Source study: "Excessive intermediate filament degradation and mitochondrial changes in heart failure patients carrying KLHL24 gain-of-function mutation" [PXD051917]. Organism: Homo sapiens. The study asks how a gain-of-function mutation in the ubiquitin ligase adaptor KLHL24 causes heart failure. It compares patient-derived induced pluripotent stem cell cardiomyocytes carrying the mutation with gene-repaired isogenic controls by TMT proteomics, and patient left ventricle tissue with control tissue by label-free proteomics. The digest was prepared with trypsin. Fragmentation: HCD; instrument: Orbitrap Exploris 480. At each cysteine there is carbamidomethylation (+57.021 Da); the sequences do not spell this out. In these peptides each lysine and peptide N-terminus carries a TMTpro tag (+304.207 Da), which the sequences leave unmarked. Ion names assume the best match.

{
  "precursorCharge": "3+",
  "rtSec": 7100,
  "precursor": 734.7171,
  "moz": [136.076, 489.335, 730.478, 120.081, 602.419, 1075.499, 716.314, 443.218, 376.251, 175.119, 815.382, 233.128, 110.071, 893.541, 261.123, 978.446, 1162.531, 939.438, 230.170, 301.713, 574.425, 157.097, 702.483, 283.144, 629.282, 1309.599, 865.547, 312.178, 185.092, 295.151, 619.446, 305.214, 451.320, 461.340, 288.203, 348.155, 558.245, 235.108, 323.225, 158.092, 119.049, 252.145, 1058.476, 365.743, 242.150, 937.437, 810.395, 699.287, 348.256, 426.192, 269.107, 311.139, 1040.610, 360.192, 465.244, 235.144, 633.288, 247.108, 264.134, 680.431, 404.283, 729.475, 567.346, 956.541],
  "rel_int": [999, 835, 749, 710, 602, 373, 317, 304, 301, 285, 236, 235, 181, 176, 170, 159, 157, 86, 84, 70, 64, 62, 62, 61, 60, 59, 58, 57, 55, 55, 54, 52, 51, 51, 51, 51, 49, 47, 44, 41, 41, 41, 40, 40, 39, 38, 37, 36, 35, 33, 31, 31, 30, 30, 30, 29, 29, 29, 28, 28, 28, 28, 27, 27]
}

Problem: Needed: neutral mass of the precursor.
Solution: 2201.129 Da [(m/z − 1.00728) × 3].

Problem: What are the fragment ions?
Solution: 175.12 y1, 312.18 y2, 443.22 y3, 558.25 y4, 629.28 y5, 716.31 y6, 815.38 y7, 978.45 y8, 1075.50 y9, 1162.53 y10, 1309.60 y11, 376.25 b1, 489.34 b2, 602.42 b3, 730.48 b4, 893.54 b5, 1040.61 b6, 158.09 y1-NH3, 295.15 y2-NH3, 426.19 y3-NH3, 699.29 y6-NH3, 1058.48 y9-NH3, 348.26 a1, 461.34 a2, 574.43 a3, 702.48 a4, 865.55 a5, 157.10 int SP-CO, 185.09 int SP, 233.13 int PY-CO, 235.11 int FS, 242.15 int IQ, 261.12 int PY, 269.11 int MH, 283.14 int YF-CO, 311.14 int YF, 348.16 int SPY, 360.19 int PYV, 633.29 int PYVSAD, 110.07 imm H, 120.08 imm F, 136.08 imm Y, 305.21 whole tag

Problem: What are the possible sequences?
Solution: ALIQYFSPYVSADMHR
Assignment confidence: very strong

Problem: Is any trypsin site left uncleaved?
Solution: No, none.

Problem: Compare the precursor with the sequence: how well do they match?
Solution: Referenced to the computed m/z of 734.7161, the error is +1.4 ppm.

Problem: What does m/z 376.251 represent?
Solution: The ion b1 accounts for m/z 376.251: the first residue (A), charge 1+.